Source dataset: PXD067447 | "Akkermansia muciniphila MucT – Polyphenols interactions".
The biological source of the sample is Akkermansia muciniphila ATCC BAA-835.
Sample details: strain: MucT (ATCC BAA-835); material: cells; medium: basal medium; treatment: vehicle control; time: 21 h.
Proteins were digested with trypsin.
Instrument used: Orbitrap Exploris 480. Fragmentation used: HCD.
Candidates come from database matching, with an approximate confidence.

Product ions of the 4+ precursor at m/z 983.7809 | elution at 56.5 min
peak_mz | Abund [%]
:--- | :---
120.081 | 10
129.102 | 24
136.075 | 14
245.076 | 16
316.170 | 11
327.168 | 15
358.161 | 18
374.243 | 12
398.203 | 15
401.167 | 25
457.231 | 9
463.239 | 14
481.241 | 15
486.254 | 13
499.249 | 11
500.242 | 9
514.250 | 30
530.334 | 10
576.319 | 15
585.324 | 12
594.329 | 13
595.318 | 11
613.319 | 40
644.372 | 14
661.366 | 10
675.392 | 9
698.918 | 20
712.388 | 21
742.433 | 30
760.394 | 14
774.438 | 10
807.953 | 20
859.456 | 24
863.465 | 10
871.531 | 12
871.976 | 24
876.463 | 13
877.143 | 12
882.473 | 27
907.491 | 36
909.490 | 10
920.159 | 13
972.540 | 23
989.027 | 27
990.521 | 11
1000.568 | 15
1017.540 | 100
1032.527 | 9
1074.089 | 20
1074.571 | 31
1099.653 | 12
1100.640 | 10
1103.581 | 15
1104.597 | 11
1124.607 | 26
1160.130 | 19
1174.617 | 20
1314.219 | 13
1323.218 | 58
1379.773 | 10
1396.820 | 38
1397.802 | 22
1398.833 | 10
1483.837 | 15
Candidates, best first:
#1 GVDEIVVFLMALPTQATLGYAQMSPSIVEKVNGVQVK: 0.99
Chemical formula: C177H291N43O53S2; Calculated monoisotopic mass: 3931.0839 Da; Share of listed intensity explained: 80%; Bonds covered: 25 of 36; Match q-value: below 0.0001; Protein's organism: Akkermansia muciniphila
Labelled peaks: imm(F) = 120.08; a2 = 129.10; imm(Y) = 136.08; internal DE = 245.08; internal LMA = 316.17; internal PTQ = 327.17; internal DEI = 358.16; y3 = 374.24; internal PTQA = 398.20; b4 = 401.17; internal VDEI = 457.23; internal FLMA = 463.24; a5 = 486.25; internal PTQAT = 499.25; b5 = 514.25; y5 = 530.33; a6 = 585.32; b6-H2O = 595.32; b6 = 613.32; y6 = 644.37; y13++ = 698.92; b7 = 712.39; y14++ = 742.43; y15++ = 807.95; b8 = 859.46; y16-NH3++ = 863.47; y8 = 871.53; y16++ = 871.98; y25+++ = 882.47; y17++ = 907.49; y26+++ = 920.16; b9 = 972.54; y18++ = 989.03; y9 = 1000.57; y19++ = 1017.54; y20++ = 1074.09; y10 = 1099.65; b10 = 1103.58; y21++ = 1124.61; y22++ = 1160.13; b11 = 1174.62; y25++ = 1323.22; y13-NH3 = 1379.77; y13 = 1396.82; y14 = 1483.84